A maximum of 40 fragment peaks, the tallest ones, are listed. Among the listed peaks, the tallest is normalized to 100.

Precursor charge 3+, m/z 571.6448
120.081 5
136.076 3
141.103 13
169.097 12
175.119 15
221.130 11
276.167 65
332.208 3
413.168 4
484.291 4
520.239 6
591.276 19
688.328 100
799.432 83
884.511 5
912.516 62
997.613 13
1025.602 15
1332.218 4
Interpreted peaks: 175.119 y1+ +R, 276.167 y2+ +T, 520.239 y4+ +ED, 591.276 y5+ +A, 688.328 y6+ +P, 484.291 b4+, 799.432 b7+ +LSD, 912.516 b8+ +L, 1025.602 b9+ +L, 997.613 a9+, 141.103 int PA-CO, 169.097 int PA, 413.168 int PAED
Top candidate: LRVDLSDLLPAEDTR
Chance of being right: 99%
Not ruled out: none in contention
PTMs: none | Chemical formula: C73H125N21O26 | Monoisotopic mass: 1711.9105 Da | Precursor error: +1.2 ppm | Matched intensity: 93% | Order not fixed by the main ion series: L1-D4, L5-D7, E12-D13

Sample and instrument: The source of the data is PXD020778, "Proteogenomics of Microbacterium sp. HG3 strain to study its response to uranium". Species sampled: Microbacterium sp. Peptides were generated by digestion with trypsin. Instrument | Q Exactive HF.